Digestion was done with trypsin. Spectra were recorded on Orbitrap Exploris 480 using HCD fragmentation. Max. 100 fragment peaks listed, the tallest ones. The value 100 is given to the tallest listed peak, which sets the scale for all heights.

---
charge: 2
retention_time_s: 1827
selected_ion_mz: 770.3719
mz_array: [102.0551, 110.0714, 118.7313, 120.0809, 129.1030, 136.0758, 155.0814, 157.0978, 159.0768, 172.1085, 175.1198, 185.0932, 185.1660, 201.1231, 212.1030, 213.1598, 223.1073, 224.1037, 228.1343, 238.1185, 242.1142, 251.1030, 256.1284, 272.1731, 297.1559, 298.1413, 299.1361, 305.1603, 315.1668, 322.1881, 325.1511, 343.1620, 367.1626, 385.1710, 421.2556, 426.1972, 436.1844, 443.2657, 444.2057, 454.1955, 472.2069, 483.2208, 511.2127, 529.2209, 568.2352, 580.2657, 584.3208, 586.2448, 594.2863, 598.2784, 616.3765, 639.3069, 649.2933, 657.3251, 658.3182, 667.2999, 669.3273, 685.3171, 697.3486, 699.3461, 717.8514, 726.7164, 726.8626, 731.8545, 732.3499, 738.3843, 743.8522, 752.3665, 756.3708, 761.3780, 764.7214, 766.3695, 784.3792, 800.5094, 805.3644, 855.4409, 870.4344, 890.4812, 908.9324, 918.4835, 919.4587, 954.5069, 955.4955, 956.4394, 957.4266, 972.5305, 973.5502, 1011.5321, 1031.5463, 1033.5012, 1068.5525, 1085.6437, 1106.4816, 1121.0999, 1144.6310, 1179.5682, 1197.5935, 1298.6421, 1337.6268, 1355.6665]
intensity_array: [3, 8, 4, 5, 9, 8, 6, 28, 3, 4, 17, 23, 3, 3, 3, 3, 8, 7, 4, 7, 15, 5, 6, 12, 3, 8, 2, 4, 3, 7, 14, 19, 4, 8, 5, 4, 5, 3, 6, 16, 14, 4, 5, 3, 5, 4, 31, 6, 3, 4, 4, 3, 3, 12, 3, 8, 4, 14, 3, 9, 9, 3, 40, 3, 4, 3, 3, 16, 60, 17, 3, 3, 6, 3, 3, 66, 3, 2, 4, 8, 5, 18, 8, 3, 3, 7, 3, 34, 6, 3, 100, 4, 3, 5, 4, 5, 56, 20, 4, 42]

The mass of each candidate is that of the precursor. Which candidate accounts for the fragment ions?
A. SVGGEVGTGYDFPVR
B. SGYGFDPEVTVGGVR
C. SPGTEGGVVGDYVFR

(C)
Totals of matched b and y ions: 2 for A, 2 for B and 23 for C.

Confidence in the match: high, 90%
What each peak is: y1+ (175.12) | y2+ (322.19) | y3+ (421.26) | y4+ (584.32) | y5+ (699.35) | y6+ (756.37) | y7+ (855.44) | y8+ (954.51) | y9+ (1011.53) | y10+ (1068.55) | y11+ (1197.59) | y12+ (1298.64) | y13+ (1355.67) | y14++ (726.86) | b2+ (185.09) | b3+ (242.11) | b4+ (343.16) | b5+ (472.21) | b6+ (529.22) | b7+ (586.24) | b8+ (685.32) | b9+ (784.38) | b11+ (956.44) | y2-NH3+ (305.16) | y13-H2O++ (669.33) | y14-H2O++ (717.85) | b3-H2O+ (224.10) | b4-H2O+ (325.15) | b5-H2O+ (454.20) | b6-H2O+ (511.21) | b7-H2O+ (568.24) | b8-H2O+ (667.30) | b9-H2O+ (766.37) | a2+ (157.10) | a4+ (315.17) | a8+ (657.33) | p-H2O++ (761.38) | internal PG (155.08) | internal GT (159.08) | internal PGT-H2O (238.12) | internal PGT (256.13) | internal PGTE (385.17) | E immonium (102.06) | F immonium (120.08) | Y immonium (136.08)